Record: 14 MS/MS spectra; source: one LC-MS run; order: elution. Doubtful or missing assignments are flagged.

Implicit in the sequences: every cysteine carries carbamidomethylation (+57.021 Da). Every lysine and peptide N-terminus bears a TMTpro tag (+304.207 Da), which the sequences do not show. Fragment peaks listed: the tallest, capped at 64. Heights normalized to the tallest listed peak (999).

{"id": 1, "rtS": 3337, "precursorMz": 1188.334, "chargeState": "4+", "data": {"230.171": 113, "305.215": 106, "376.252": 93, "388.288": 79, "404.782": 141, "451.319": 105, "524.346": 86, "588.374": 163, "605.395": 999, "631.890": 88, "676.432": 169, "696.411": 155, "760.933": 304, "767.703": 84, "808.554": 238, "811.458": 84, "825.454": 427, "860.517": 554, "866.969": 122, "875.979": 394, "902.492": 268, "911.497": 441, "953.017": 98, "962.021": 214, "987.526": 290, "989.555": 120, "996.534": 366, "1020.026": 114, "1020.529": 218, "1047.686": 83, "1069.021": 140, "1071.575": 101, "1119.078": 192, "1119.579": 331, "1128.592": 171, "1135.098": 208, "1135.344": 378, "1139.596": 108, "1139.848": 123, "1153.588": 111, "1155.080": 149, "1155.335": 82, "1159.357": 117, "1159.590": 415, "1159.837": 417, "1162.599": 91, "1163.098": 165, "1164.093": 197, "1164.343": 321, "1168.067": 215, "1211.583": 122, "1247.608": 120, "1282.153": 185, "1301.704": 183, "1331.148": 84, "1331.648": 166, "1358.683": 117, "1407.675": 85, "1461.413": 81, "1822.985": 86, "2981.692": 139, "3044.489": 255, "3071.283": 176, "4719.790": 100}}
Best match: AKPAAQSEEETATS(ph)PAASPTPQSAERS(ph)PSQEPSAPGK (prob. 80%); AKPAAQSEEETATS(ph)PAASPTPQS(ph)AERSPSQEPSAPGK (prob. 10%)
Localization is not certain.
Source protein: Eukaryotic translation initiation factor 3 subunit B (Eif3b, Q8JZQ9) | Taxon: Mus musculus
Peak annotations (best match):
305.215	intact tag
376.252	b1
404.782	b2²⁺
451.319	y1
524.346	b5²⁺
588.374	b6²⁺
605.395	y3
631.890	b7²⁺
676.432	y4
696.411	b8²⁺
760.933	b9²⁺
808.554	b2
825.454	b10²⁺
860.517	y6
866.969	b11-H2O²⁺
875.979	b11²⁺
902.492	b12-H2O²⁺
911.497	b12²⁺
953.017	b13-H2O²⁺
962.021	b13²⁺
989.555	y7
996.534	b14-H3PO4²⁺
1020.026	y17-H3PO4²⁺
1020.529	y17-H3PO4²⁺ M+1
1047.686	b5
1069.021	y17²⁺
1119.078	y19-H3PO4²⁺
1119.579	y19-H3PO4²⁺ M+1
1162.599	y20-H3PO4²⁺
1163.098	y20-H3PO4²⁺ M+1
1168.067	y19²⁺
1211.583	y20²⁺
1282.153	y23-H3PO4²⁺
1301.704	y10
1331.148	y23²⁺
1331.648	y23²⁺ M+1

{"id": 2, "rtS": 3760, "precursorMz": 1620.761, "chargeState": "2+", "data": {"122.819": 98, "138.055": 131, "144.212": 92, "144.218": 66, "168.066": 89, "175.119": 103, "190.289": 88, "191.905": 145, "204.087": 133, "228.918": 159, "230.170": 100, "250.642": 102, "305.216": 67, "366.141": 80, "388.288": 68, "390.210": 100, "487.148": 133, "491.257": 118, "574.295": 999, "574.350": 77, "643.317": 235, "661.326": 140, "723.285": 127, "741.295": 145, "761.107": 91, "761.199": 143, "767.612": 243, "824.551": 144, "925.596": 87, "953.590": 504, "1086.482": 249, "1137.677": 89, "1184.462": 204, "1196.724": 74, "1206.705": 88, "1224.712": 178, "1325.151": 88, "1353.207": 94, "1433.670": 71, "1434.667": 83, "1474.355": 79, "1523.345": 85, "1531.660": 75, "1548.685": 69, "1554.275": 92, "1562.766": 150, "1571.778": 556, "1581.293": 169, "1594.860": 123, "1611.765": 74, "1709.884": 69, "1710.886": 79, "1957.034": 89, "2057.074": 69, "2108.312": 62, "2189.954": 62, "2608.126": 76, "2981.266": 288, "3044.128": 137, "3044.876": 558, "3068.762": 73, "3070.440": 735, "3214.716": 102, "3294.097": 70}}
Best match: SKEPSSPGTDDVFTPGSSDS(ph)PSSQR (prob. 90%)
Theoretical neutral mass: 3239.5117 Da | Matched intensity: 46% | Source protein: Sodium/hydrogen exchanger 1 (Slc9a1, Q61165) | Taxon: Mus musculus
Peak annotations:
175.119	y1
305.216	intact tag
390.210	y3
574.295	y5
643.317	y6-H3PO4
723.285	y6-H2O
741.295	y6
824.551	b2
925.596	a3
953.590	b3
1086.482	y11-H3PO4
1137.677	b5
1184.462	y11
1206.705	b6-H2O
1224.712	b6
1433.670	y14-H3PO4
1434.667	y14-H3PO4 M+1
1548.685	y15-H3PO4
1571.778	prec-H3PO4²⁺
1594.860	b10
1611.765	prec-H2O²⁺
1709.884	b11
1710.886	b11 M+1
2057.074	b14
2189.954	y22-H3PO4

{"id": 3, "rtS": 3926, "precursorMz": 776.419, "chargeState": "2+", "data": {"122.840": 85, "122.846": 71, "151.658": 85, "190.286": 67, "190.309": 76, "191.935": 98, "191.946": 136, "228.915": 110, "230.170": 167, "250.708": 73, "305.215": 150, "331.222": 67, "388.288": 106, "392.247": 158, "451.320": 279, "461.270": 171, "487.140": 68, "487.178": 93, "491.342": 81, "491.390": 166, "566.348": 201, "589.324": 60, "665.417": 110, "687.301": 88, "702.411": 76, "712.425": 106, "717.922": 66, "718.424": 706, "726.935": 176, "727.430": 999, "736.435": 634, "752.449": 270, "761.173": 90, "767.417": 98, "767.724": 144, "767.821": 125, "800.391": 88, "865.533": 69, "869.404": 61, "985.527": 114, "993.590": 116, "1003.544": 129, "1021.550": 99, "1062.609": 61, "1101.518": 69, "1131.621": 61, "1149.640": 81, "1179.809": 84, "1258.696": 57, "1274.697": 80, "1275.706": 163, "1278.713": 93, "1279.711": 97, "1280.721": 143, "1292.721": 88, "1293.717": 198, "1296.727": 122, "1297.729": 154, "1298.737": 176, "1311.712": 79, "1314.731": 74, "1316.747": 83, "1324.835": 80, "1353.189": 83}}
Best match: SS(ph)GALSVDK (prob. 99%)
Theoretical neutral mass: 1550.8202 Da | Matched intensity: 36% | Source protein: Microtubule-associated protein 4 (Map4, P27546) | Taxon: Mus musculus
Peak annotations:
305.215	intact tag
392.247	b1
451.320	y1
461.270	b2-H3PO4
566.348	y2
589.324	b4-H3PO4
665.417	y3
687.301	b4
702.411	b5-H3PO4
727.430	prec-H3PO4²⁺
752.449	y4
767.417	prec-H2O²⁺
800.391	b5
865.533	y5
869.404	b6-H2O
993.590	y7
1003.544	b8-H3PO4
1062.609	y8-H3PO4
1101.518	b8

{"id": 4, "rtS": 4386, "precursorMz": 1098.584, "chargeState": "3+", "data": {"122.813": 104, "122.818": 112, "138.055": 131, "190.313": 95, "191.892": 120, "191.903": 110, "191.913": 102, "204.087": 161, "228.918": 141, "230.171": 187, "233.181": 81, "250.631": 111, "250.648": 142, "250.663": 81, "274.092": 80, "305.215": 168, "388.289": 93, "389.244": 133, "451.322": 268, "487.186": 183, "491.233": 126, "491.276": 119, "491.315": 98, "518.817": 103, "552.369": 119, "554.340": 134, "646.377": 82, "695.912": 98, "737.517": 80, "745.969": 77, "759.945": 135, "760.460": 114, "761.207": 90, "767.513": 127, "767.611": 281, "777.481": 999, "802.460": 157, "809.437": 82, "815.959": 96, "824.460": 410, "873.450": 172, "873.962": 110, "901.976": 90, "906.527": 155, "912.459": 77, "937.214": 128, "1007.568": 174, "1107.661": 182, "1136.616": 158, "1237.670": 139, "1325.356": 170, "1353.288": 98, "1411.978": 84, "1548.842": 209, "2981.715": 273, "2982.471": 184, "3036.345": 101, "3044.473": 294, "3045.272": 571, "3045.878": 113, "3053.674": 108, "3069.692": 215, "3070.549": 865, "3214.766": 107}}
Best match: KETS(ph)APSVQEPTLTETEPQTK (prob. 75%); KET(ph)SAPSVQEPTLTETEPQTK (prob. 25%)
Localization is not certain.
Source protein: Microtubule-associated protein 2 (Map2, P20357) | Taxon: Mus musculus
Peak annotations (best match):
305.215	intact tag
389.244	y4²⁺
451.322	y1
518.817	b4-H3PO4²⁺
552.369	y2
554.340	b5-H3PO4²⁺
646.377	b7-H3PO4²⁺
695.912	b8-H3PO4²⁺
737.517	b1
759.945	b9-H3PO4²⁺
760.460	y4-NH3
777.481	y4
824.460	b10-H3PO4²⁺
873.450	b10²⁺
906.527	y5
1007.568	y6
1107.661	b5-H3PO4
1136.616	y7
1237.670	y8
1548.842	y11

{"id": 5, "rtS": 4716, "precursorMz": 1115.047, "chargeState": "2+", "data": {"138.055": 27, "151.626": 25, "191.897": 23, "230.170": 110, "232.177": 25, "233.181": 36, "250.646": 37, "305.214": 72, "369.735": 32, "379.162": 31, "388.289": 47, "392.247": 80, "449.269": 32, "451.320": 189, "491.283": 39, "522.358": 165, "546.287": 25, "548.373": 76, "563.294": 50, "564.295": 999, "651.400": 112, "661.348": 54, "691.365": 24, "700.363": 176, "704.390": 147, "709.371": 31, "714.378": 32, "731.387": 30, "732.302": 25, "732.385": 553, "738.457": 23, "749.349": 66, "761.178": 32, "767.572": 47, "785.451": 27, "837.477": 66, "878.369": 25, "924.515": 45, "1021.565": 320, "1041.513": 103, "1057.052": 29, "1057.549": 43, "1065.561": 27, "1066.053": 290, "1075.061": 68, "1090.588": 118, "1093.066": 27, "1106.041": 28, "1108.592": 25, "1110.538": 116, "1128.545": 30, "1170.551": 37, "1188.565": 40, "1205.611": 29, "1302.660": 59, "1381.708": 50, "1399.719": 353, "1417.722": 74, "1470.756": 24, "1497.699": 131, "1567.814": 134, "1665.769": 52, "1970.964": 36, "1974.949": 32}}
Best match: SGDPAPPDS(ph)PSWEAK (prob. 99%)
Theoretical neutral mass: 2228.0648 Da | Matched intensity: 79% | Source protein: Splicing factor, arginine/serine-rich 19 (Scaf1, Q5U4C3) | Taxon: Mus musculus
Peak annotations:
305.214	intact tag
392.247	b1
449.269	b2
451.320	y1
522.358	y2
546.287	b3-H2O
564.295	b3
651.400	y3
661.348	b4
700.363	y10-H3PO4²⁺
704.390	a5
714.378	b5-H2O
732.385	b5
749.349	y10²⁺
837.477	y4
924.515	y5
1021.565	y6
1041.513	b8
1066.053	prec-H3PO4²⁺
1090.588	y7-H3PO4
1106.041	prec-H2O²⁺
1110.538	b9-H3PO4
1170.551	y7-H2O
1188.565	y7
1205.611	y8-H3PO4
1302.660	y9-H3PO4
1399.719	y10-H3PO4
1470.756	y11-H3PO4
1497.699	y10
1567.814	y12-H3PO4
1665.769	y12

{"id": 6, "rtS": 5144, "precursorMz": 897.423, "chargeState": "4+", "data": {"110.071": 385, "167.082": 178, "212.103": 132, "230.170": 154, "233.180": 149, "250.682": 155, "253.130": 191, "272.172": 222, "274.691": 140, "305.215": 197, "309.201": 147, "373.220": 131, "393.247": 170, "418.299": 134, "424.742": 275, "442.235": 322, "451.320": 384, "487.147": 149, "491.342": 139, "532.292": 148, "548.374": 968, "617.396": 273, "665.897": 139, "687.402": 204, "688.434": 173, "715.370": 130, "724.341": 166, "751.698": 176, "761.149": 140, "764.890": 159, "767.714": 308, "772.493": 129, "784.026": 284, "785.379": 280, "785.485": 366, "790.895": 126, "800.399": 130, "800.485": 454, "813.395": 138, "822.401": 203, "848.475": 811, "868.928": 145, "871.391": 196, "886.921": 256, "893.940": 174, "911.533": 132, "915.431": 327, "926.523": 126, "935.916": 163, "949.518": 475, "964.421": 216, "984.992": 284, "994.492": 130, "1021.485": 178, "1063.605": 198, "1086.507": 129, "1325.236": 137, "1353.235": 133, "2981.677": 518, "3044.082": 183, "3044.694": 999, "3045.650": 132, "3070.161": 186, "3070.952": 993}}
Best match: YSEERES(ph)TFLDEGPNEQEITPLQHTPR (prob. 55%); YSEEREST(ph)FLDEGPNEQEITPLQHTPR (prob. 30%)
Localization is not certain.
Source protein: Microtubule-associated protein 1A (Map1a, Q9QYR6) | Taxon: Mus musculus
Peak annotations (best match):
110.071	imm. H
272.172	y2
305.215	intact tag
373.220	y3
424.742	y7²⁺
764.890	b10-H3PO4²⁺
813.395	b4
822.401	b11-H3PO4²⁺
848.475	y7
871.391	b11²⁺
886.921	b12-H3PO4²⁺
915.431	b13-H3PO4²⁺
935.916	b12²⁺
949.518	y8
964.421	b13²⁺

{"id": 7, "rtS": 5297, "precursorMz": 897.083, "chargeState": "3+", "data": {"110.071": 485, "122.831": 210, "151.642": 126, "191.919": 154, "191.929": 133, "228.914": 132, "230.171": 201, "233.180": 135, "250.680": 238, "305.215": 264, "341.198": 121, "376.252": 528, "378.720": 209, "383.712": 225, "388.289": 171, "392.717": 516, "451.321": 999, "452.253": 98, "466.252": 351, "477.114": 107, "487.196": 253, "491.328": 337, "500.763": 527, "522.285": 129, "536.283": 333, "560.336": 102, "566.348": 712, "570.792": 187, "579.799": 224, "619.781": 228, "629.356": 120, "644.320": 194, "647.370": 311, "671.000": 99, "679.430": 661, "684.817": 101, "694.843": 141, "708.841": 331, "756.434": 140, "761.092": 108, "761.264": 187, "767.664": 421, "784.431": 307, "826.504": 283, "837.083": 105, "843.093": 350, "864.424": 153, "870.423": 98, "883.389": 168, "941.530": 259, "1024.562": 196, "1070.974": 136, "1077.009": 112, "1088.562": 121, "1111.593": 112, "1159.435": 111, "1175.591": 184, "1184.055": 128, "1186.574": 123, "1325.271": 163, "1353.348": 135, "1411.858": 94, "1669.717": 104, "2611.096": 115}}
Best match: APSSHFS(ph)ASEESM(ox)DFLDK (prob. 98%)
Theoretical neutral mass: 2688.2276 Da | Matched intensity: 62% | Source protein: Protein kinase C binding protein 1 (Zmynd8, Q80Y82) | Taxon: Mus musculus
Peak annotations:
110.071	imm. H
305.215	intact tag
376.252	b1
383.712	b5-H2O²⁺
392.717	b5²⁺
451.321	y1
466.252	b6²⁺
500.763	b7-H3PO4²⁺
536.283	b8-H3PO4²⁺
560.336	b3
566.348	y2
579.799	b9-H3PO4²⁺
619.781	b9-H2O²⁺
629.356	b4-H2O
644.320	b10-H3PO4²⁺
647.370	b4
679.430	y3
708.841	b11-H3PO4²⁺
756.434	a5
784.431	b5
826.504	y4
864.424	prec-H3PO4³⁺
883.389	b14-H3PO4²⁺
941.530	y5
1024.562	y6-CH4SO
1070.974	b17-H3PO4²⁺
1088.562	y6
1111.593	y7-CH4SO
1175.591	y7

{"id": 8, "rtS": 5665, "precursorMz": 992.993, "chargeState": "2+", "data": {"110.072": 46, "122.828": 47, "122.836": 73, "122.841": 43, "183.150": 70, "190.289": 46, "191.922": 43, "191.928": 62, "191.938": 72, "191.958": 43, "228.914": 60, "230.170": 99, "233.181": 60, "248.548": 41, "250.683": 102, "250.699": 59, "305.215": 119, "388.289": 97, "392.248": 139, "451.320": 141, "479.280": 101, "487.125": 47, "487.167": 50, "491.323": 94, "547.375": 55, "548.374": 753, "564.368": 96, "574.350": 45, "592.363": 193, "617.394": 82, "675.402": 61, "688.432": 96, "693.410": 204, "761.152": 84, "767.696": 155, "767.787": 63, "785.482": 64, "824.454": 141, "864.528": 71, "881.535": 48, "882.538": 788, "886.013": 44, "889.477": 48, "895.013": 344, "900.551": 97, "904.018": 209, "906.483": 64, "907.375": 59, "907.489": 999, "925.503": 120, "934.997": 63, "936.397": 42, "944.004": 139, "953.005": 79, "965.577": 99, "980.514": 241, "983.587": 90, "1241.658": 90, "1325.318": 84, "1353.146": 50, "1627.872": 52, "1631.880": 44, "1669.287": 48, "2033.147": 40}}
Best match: SSITMT(ph)PPAS(ph)PK (prob. 99%)
Theoretical neutral mass: 1983.9639 Da | Matched intensity: 56% | Source protein: 480-kDa ankyrinG (Ank3, W6PPR4) | Taxon: Mus musculus
Peak annotations:
305.215	intact tag
392.248	b1
451.320	y1
479.280	b2
548.374	y2
564.368	a3
574.350	b3-H2O
592.363	b3
617.394	y3-H3PO4
675.402	b4-H2O
688.432	y4-H3PO4
693.410	b4
785.482	y5-H3PO4
824.454	b5
882.538	y6-H3PO4
907.489	b6-H3PO4
944.004	prec-H3PO4²⁺
980.514	y6

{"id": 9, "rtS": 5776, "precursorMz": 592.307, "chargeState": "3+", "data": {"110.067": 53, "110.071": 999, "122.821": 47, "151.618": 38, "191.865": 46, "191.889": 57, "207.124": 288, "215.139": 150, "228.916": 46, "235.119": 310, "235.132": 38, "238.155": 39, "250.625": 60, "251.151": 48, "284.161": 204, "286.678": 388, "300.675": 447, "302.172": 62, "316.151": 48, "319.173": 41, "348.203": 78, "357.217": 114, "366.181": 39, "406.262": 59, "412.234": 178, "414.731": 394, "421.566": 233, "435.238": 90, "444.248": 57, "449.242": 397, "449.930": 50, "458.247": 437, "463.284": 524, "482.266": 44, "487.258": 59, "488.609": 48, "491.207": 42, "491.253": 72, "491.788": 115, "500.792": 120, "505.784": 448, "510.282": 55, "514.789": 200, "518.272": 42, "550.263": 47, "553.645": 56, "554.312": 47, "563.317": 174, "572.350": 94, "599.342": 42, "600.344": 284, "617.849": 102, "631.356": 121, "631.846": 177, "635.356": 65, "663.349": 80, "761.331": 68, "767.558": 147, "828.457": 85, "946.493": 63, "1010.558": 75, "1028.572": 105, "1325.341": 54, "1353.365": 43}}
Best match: TGHLDSLPHLST(ph)L (prob. 70%); TGHLDSLPHLS(ph)TL (prob. 30%)
Localization is not certain.
Source protein: Proline-rich protein 18 (Prr18, Q6PAN7) | Taxon: Mus musculus
Peak annotations (best match):
110.071	imm. H
207.124	PH-CO internal
215.139	y2-H3PO4
235.119	PH internal
251.151	HL internal
300.675	b3²⁺
302.172	y3-H3PO4
316.151	LDS internal
348.203	LPH internal
357.217	b4²⁺
406.262	b1
414.731	b5²⁺
435.238	SLPH internal
449.242	b6-H2O²⁺
458.247	b6²⁺
463.284	b2
505.784	b7-H2O²⁺
514.789	b7²⁺
554.312	b8-H2O²⁺
563.317	b8²⁺
572.350	a3
600.344	b3
631.846	b9²⁺
828.457	b5
1010.558	b7-H2O
1028.572	b7

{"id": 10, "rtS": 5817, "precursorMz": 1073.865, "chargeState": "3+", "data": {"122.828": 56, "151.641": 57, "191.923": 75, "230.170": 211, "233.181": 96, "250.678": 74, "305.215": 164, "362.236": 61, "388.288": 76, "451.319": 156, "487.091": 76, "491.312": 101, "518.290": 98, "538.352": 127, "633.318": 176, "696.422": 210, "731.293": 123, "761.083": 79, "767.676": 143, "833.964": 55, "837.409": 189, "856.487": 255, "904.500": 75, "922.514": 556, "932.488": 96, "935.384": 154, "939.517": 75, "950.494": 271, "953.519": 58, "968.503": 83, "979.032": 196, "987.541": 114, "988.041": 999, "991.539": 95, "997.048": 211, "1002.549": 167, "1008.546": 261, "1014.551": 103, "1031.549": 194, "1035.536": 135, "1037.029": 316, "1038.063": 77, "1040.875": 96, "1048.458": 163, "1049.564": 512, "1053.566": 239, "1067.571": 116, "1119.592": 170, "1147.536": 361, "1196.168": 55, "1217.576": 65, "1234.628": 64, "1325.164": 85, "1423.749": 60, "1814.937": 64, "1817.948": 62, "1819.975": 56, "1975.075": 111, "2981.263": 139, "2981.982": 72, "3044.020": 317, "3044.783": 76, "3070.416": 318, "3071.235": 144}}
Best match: GSS(ph)DGFIVPPNKDGAS(ph)PEGTSK (prob. 55%); GS(ph)SDGFIVPPNKDGAS(ph)PEGTSK (prob. 40%)
Localization is not certain.
Source protein: Adhesion G protein-coupled receptor L3 (Adgrl3, Q80TS3) | Taxon: Mus musculus
Peak annotations (best match):
305.215	intact tag
362.236	b1
451.319	y1
518.290	b3-H3PO4
538.352	y2
633.318	b4-H3PO4
696.422	y4
731.293	b4
833.964	y11-H3PO4²⁺
837.409	b6-H3PO4
856.487	PPNKD internal
904.500	y6-H2O
922.514	y6
935.384	b6
939.517	y13-H3PO4²⁺
950.494	b7-H3PO4
988.041	y14-H3PO4²⁺
991.539	y7-H3PO4
1037.029	y14²⁺
1048.458	b7
1049.564	b8-H3PO4
1119.592	y9-H3PO4
1147.536	b8
1196.168	y18-H3PO4²⁺
1217.576	y9
1234.628	y10-H3PO4
1975.075	y14-H3PO4

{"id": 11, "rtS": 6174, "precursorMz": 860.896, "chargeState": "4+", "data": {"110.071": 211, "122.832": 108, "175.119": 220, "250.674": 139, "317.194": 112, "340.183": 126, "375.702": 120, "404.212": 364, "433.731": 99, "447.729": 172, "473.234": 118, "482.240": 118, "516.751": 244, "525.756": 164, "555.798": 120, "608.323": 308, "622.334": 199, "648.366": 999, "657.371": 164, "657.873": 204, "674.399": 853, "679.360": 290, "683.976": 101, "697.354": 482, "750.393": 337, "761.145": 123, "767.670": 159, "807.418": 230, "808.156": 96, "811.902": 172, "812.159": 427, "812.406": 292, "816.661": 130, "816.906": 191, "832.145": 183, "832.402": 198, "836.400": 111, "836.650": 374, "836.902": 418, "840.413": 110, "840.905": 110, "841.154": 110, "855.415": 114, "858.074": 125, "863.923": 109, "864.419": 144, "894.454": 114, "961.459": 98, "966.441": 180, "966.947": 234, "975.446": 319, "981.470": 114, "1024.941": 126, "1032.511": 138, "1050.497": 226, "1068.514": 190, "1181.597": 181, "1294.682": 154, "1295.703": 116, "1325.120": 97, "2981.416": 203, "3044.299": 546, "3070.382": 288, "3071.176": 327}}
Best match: SSEAAGSSSLISHCS(ph)SDPADRLS(ph)PFLAAR (prob. 35%); SSEAAGSSSLIS(ph)HCSSDPADRLS(ph)PFLAAR (prob. 30%); SSEAAGSSSLISHCSS(ph)DPADRLS(ph)PFLAAR (prob. 30%)
Localization is not certain.
Source protein: TBC1 domain family member 24 (Tbc1d24, Q3UUG6) | Taxon: Mus musculus
Peak annotations (best match):
110.071	imm. H
175.119	y1
317.194	y3
555.798	y9²⁺
608.323	b3
648.366	y12-H3PO4²⁺
657.371	y6-NH3
674.399	y6
679.360	b4
697.354	y12²⁺
750.393	b5
807.418	b6
836.400	prec-H3PO4⁴⁺
836.650	prec-H3PO4⁴⁺ M+1
836.902	prec-H3PO4⁴⁺ M+2
894.454	b7
975.446	b17-H3PO4²⁺
1050.497	b9-H2O
1068.514	b9
1181.597	b10
1294.682	b11

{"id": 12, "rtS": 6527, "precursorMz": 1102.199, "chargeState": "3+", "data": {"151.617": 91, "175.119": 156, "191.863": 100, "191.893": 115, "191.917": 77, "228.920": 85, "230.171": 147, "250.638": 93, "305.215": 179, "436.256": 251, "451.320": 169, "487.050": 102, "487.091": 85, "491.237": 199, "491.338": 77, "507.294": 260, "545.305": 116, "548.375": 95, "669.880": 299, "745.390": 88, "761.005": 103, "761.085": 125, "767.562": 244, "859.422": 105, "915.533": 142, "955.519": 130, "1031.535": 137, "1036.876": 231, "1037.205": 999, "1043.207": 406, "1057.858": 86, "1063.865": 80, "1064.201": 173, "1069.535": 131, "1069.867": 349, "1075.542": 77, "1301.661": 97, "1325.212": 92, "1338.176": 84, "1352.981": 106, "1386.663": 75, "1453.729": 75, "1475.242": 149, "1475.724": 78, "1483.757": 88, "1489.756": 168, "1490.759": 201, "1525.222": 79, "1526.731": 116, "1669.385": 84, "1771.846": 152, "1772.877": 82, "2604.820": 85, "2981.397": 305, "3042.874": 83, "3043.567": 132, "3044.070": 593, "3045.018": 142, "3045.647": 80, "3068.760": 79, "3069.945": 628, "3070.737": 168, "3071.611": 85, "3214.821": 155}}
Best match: MAPTPIPTRS(ph)PS(ph)DSSTASTPIAEQIER (prob. 75%); MAPTPIPT(ph)RS(ph)PSDSSTASTPIAEQIER (prob. 5%); MAPTPIPT(ph)RSPS(ph)DSSTASTPIAEQIER (prob. 5%)
Localization is not certain.
Source protein: Drebrin (Dbn1, Q9QXS6) | Taxon: Mus musculus
Peak annotations (best match):
175.119	y1
305.215	intact tag
436.256	b1
507.294	b2
545.305	y4
669.880	b10-H3PO4²⁺
745.390	y6
859.422	b13-H3PO4²⁺
915.533	b6
955.519	y8
1069.535	prec-H3PO4³⁺
1069.867	prec-H3PO4³⁺ M+1
1489.756	y14
1490.759	y14 M+1

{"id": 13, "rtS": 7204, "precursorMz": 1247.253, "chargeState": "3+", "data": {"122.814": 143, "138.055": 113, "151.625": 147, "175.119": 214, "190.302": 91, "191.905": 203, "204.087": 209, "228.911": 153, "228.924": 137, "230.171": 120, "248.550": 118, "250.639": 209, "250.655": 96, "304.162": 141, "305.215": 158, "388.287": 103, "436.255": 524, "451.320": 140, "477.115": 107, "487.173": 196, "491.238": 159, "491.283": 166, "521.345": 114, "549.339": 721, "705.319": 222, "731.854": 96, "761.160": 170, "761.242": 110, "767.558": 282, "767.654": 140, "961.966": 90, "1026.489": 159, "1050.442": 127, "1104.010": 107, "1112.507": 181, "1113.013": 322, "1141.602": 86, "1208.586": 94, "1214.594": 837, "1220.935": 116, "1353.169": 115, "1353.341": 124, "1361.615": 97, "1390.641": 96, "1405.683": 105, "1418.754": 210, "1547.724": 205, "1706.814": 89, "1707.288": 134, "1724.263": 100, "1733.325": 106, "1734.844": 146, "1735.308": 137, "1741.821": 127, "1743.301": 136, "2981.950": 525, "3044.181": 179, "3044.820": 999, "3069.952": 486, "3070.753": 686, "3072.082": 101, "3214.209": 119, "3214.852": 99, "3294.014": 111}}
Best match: MLPSLQESLDGDEKELES(ph)SEEGGSAEER (prob. 85%)
Theoretical neutral mass: 3738.7316 Da | Matched intensity: 31%
Peak annotations:
175.119	y1
304.162	y2
305.215	intact tag
436.255	b1
521.345	a2
549.339	b2
705.319	y7
961.966	y15-H3PO4²⁺
1026.489	y16-H3PO4²⁺
1050.442	y10
1112.507	y18-H3PO4²⁺
1113.013	y18-H3PO4²⁺ M+1
1214.594	prec-H3PO4³⁺
1418.754	b10

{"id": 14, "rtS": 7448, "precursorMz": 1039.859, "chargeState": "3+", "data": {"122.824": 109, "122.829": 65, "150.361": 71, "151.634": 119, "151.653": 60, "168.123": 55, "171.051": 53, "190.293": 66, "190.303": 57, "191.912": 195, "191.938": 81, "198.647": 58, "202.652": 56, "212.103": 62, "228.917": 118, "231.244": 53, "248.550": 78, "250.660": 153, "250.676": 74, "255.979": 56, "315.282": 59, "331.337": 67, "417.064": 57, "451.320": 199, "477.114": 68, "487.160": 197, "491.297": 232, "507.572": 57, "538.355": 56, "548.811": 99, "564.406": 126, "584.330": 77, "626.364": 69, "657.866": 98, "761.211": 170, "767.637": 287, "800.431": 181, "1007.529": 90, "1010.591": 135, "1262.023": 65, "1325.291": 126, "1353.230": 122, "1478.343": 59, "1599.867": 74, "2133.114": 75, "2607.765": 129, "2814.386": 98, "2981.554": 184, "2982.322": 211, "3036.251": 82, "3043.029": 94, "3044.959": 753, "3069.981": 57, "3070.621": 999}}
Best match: KDEDAFLGDPDT(ph)DPDSFLK (prob. 90%)
Theoretical neutral mass: 3116.5413 Da | Matched intensity: 17% | Source protein: Glutathione hydrolase 7 (Ggt7, Q99JP7) | Taxon: Mus musculus
Peak annotations:
451.320	y1
491.297	b3²⁺
548.811	b4²⁺
564.406	y2
584.330	b5²⁺
657.866	b6²⁺
800.431	b9²⁺
1010.591	y6
1599.867	b9

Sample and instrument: The sample material stems from Mus musculus. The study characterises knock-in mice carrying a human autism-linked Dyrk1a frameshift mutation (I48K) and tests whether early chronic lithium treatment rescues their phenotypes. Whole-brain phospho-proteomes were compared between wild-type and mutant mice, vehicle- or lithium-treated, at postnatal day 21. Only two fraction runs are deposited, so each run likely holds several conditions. Proteolysis was carried out with trypsin. How were the spectra acquired? On Orbitrap Fusion, using HCD.